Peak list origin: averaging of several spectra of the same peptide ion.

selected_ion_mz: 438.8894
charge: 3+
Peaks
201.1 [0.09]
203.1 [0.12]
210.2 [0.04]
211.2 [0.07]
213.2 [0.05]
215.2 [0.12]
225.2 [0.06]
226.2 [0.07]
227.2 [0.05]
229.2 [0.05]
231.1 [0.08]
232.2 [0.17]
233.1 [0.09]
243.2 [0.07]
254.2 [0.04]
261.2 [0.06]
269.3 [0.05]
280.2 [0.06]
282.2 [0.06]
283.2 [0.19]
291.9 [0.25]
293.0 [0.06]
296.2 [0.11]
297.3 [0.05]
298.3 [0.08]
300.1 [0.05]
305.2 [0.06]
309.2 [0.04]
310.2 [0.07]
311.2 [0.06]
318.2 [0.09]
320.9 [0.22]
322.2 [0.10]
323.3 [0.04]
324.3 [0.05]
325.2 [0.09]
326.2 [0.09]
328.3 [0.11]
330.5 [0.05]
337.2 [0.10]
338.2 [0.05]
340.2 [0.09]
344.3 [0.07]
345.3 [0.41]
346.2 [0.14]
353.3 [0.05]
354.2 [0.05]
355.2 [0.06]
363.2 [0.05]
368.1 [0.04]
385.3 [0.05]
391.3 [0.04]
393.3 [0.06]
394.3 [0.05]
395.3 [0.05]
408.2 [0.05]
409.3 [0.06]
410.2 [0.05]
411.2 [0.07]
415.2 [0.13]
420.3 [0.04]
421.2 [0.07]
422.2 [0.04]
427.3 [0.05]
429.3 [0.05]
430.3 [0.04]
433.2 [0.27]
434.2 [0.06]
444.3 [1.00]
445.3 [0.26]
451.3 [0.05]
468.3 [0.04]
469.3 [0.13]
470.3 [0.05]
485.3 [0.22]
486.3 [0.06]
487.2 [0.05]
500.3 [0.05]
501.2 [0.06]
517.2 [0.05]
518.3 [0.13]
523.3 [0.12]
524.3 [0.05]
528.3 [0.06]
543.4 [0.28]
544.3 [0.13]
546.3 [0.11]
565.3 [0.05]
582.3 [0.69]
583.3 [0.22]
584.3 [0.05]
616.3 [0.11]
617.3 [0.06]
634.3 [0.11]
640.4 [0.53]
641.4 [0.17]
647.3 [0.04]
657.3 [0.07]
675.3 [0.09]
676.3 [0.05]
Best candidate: SDDDLEPVVIGR [0.99]
Modified residues: none | Elemental formula: C55H91N15O22 | Theoretical neutral mass: 1313.6463 Da | Intensity explained: 41% | Species: Escherichia coli | Residues whose order the peaks leave open: S1-D2, G11-R12
Fragment assignments: y4 444.3, y6 640.4, y3 345.3, y5 543.4, b4 433.2, y4+i 445.3, y6(2+) 320.9, y2 232.2, y6+i 641.4, b4-H2O 415.2, y5+i 544.3, a5 518.3, y2-NH3 215.2, b2 203.1, b5 546.3, y3-NH3 328.3, b6 675.3, b3 318.2, b4+i 434.2, b6+i 676.3

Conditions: organism=Escherichia coli. The method of fragmentation was HCD. Low-resolution MS/MS; allow 0.5 m/z on fragment masses.